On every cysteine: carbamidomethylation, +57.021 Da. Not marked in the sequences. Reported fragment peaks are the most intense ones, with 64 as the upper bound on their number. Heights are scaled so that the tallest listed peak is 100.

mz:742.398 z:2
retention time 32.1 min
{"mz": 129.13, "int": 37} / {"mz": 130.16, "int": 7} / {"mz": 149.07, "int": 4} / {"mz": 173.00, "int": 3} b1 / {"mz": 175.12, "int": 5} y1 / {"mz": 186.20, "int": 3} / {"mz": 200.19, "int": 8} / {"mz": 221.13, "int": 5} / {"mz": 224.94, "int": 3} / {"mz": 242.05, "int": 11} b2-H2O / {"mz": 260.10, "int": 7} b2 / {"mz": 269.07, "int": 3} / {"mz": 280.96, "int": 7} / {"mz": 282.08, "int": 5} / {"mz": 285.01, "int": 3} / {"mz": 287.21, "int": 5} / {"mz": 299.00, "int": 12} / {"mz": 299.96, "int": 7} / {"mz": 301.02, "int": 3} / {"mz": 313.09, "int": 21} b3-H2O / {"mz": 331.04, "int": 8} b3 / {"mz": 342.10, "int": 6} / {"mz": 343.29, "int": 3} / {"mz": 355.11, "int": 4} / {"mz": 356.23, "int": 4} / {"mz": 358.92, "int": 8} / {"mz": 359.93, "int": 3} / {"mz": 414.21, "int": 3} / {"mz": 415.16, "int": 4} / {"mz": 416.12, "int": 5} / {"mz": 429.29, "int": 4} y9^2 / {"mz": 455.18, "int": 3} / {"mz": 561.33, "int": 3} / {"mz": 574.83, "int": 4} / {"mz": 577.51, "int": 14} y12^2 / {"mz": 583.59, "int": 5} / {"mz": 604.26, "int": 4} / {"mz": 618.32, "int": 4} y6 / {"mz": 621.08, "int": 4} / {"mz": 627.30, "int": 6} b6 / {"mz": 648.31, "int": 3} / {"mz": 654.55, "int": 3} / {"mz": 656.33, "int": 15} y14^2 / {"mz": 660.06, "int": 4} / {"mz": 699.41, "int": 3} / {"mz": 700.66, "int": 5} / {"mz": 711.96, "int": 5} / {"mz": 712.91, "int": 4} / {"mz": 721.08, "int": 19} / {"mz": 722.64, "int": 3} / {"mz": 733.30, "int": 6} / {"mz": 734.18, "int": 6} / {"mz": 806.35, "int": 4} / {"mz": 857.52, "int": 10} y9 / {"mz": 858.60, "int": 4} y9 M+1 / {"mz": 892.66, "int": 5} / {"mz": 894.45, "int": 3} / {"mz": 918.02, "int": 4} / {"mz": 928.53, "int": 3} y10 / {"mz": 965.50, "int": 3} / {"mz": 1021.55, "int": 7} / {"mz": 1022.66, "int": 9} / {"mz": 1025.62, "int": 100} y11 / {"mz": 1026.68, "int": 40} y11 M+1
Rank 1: [Carbamyl]-ESAKPAPAASAVVSR [85%]; or none of these [15%]
Chemical formula: C62H106N20O22; Bonds covered: 8 of 14; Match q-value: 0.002; Order not shown by the fragments: P7-A9, S10-S14

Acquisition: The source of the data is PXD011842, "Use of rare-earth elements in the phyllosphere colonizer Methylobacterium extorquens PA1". This one is from Methylorubrum extorquens PA1. The sample: strain: PA1; material: bacterial cells. Protease used: trypsin. Instrument: Orbitrap Fusion (fragmentation by HCD). Fragment masses are of low resolution, good to about 0.5 m/z.